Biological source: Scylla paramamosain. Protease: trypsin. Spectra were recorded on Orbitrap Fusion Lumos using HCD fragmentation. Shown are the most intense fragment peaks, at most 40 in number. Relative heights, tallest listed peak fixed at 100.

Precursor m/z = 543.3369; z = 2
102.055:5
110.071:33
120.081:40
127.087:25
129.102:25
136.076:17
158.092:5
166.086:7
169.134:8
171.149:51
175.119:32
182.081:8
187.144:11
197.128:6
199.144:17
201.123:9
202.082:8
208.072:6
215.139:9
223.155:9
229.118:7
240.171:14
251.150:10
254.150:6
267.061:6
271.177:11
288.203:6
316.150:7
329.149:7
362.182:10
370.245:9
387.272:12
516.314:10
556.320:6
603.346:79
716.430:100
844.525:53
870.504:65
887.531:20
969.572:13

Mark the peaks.
| m/z | ion |
|---|---|
| 175.119 | y1 +R |
| 288.203 | y2 +I |
| 387.272 | y3 +V |
| 516.314 | y4 +E |
| 603.346 | y5 +S |
| 716.430 | y6 +L |
| 887.531 | y7 +K(carb) |
| 199.144 | b2 +VV |
| 370.245 | b3 +K(carb) |
| 158.092 | y1-NH3 |
| 271.177 | y2-NH3 |
| 870.504 | y7-NH3 |
| 969.572 | y8-NH3 |
| 171.149 | a2 |
| 201.123 | int LS |
| 229.118 | int EV |
| 316.150 | int SEV |
| 102.055 | immonium E |

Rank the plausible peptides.
#1 VVK(carb)LSEVIR | 90%